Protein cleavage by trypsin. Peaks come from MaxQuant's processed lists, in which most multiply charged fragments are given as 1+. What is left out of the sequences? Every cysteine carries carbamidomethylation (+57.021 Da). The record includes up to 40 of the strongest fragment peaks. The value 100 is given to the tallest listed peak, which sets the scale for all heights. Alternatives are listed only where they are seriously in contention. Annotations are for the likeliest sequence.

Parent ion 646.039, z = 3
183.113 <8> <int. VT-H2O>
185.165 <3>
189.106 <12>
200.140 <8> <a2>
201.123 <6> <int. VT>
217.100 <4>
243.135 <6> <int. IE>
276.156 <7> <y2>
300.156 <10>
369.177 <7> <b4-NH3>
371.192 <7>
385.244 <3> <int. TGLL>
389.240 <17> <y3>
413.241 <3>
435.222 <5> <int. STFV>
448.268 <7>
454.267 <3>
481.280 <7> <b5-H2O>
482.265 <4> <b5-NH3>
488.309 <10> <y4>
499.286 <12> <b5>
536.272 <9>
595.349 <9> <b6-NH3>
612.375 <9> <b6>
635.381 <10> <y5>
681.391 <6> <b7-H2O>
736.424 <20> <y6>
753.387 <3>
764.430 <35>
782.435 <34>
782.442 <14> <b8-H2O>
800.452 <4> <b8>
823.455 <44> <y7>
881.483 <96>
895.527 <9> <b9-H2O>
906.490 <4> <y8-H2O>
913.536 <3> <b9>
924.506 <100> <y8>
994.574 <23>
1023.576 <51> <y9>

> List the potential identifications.
QVTGLLSTLVTSTFVIEK
Conf.: high, 99%